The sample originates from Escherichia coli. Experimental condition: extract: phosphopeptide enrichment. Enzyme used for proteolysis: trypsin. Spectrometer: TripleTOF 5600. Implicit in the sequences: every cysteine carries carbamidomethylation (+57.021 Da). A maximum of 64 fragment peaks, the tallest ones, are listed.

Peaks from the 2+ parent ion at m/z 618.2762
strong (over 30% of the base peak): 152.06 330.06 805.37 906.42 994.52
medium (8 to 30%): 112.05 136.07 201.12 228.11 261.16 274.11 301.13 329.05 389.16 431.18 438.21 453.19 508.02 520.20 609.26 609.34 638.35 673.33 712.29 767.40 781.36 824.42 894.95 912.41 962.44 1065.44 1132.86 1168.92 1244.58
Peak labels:
| m/z | ion |
|---|---|
| 261.16 | y2 |
| 805.37 | y8 |
| 906.42 | y9 |
| 431.18 | b4 |
| 712.29 | b7-H2O |
| 609.26 | precursor-H2O++ |
Rank 1: DDVTPMAMGGNK, fairly confident
Elemental formula: C49H82N14O19S2
Calculated monoisotopic mass: 1234.5322 Da
Precursor mass error: +4.6 ppm
Backbone bonds with an ion: 3 of 11
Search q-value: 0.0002
Protein's organism: Escherichia coli
Measured neutral mass: 1234.538 Da